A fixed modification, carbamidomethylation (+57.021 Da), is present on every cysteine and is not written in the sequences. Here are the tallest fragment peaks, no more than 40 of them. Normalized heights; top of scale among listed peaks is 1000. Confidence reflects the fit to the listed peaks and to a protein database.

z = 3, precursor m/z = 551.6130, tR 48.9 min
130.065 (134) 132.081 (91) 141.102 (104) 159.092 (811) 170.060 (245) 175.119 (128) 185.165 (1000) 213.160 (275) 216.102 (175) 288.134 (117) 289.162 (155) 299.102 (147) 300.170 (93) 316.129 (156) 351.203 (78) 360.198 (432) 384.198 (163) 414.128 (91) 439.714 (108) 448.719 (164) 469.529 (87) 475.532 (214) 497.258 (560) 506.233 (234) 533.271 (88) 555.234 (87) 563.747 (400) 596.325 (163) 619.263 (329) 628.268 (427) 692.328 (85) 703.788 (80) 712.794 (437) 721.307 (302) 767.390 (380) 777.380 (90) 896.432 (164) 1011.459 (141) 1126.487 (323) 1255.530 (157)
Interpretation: VGILNEHEQSEIER [toss-up, 60%]; alternatively another sequence or form [toss-up, 40%]
Labelled peaks:
175.119	y1
692.328	y11 2+
777.380	y13 2+

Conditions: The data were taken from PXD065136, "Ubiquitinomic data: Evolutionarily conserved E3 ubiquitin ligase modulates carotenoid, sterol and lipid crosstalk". Sample origin: Phaffia rhodozyma. Sample conditions: strain: CBS 6938; material: cells; time: 12 h culture; extract: K-ε-GG ubiquitin remnant peptide enrichment. Cleaved with trypsin. Instrument: Q Exactive HF-X; fragmentation: HCD.